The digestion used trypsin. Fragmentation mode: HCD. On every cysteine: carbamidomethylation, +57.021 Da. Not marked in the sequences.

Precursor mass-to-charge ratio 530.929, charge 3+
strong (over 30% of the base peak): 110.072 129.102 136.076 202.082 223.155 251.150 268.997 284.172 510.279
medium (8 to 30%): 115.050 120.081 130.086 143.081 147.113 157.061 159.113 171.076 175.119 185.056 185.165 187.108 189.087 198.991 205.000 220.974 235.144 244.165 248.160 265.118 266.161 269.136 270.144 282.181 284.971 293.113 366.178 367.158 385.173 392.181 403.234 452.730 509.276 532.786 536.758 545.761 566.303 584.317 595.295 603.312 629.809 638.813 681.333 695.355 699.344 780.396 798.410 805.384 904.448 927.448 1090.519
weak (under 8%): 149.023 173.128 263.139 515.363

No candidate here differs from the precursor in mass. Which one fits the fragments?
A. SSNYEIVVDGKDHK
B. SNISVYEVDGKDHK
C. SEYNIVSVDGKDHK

The answer is B, SNISVYEVDGKDHK. For the b and y ions, the match counts are 5 for A, 12 for B and 5 for C.

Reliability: confident, 99%
Fragment matches: b2 (202.08); immonium Y (136.08); y1-18 (129.10); immonium H (110.07); y2 (284.17); SV-28 internal (159.11); y11^2 (638.81); YE internal (293.11); y1 (147.11); y9 (1090.52); y9^2 (545.76); y6 (699.34); y7 (798.41); y5 (584.32); b2-17 (185.06); y1-17 (130.09); y10^2 (595.30); YE-28 internal (265.12); y8 (927.45); y2-18 (266.16); SV internal (187.11); VY-28 internal (235.14); b4-17 (385.17); y9-18^2 (536.76); y7-18 (780.40); VYE internal (392.18); y6-18 (681.33); y11-18^2 (629.81); y5-18 (566.30); y12^2 (695.36); VY internal (263.14)